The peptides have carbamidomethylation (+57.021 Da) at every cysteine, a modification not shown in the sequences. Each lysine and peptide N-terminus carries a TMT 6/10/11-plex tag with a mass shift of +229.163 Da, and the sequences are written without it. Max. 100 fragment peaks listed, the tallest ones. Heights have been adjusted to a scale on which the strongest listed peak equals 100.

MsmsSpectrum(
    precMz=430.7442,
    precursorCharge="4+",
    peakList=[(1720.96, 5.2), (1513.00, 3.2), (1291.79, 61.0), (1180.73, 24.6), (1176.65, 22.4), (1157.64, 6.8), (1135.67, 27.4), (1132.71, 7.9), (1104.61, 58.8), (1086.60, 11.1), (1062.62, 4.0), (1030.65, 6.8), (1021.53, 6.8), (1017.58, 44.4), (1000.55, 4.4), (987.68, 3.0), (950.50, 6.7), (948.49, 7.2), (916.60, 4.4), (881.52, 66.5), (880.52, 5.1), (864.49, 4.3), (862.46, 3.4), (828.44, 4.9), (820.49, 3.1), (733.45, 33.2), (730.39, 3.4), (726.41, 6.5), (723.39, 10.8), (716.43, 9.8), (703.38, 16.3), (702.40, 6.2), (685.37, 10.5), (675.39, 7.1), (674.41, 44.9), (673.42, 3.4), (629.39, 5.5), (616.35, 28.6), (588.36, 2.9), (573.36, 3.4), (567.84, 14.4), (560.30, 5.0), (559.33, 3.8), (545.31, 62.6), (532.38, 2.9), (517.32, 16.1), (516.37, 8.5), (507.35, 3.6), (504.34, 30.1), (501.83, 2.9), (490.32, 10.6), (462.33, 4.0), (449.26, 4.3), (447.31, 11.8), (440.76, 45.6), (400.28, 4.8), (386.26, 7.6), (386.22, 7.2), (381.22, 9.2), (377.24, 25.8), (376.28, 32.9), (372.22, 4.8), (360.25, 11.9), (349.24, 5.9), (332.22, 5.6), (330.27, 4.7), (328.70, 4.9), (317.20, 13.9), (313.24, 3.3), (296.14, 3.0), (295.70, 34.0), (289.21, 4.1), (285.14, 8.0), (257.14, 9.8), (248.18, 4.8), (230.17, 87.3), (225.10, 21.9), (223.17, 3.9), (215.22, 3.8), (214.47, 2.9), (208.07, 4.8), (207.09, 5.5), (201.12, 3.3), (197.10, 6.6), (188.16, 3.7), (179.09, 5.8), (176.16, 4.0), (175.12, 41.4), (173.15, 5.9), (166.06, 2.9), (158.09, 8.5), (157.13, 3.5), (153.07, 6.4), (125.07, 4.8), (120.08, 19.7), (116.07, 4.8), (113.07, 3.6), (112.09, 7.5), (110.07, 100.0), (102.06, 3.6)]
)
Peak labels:
y1 175.12
y2 532.38
y4 733.45
y5 880.52
y5++ 440.76
y6 1017.58
y7 1104.61
b1 317.20
b3 545.31
b4 616.35
b5 703.38
y1-NH3 158.09
y3-NH3 629.39
y4-NH3 716.43
y6-NH3 1000.55
y7-H2O 1086.60
y8-H2O 1157.64
b5-H2O 685.37
a1 289.21
a3 517.32
a4 588.36
a5 675.39
internal-ASH 296.14
immonium H 110.07
immonium R-NH3 112.09
immonium F 120.08
whole tag 230.17
Best hit: SDIASHFSNKR [99%]
Elemental formula: C69[13C]8H124N20[15N]2O22; Share of listed intensity explained: 47%; From protein: Activity-dependent neuroprotector homeobox protein (ADNP, Q9H2P0); Residues: 798-808

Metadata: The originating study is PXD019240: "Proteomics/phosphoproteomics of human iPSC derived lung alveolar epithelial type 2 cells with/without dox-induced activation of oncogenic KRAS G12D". The biological material was derived from Homo sapiens. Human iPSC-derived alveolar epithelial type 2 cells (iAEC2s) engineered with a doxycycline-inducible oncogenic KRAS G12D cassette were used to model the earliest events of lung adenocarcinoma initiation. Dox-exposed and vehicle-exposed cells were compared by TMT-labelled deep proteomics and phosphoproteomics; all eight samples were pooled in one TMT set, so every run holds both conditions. Sample conditions: strain: iPSC line with NKX2-1 GFP and SFTPC tdTomato reporters; material: iPSC-derived alveolar epithelial type 2 cells; genotype: doxycycline-inducible KRAS G12D in AAVS1; extract: whole proteome; tmt mix: doxycycline vs vehicle. enzyme=trypsin. Spectrometer: Q Exactive HF-X. Fragment peaks have been charge-reduced to 1+ wherever their charge could be determined.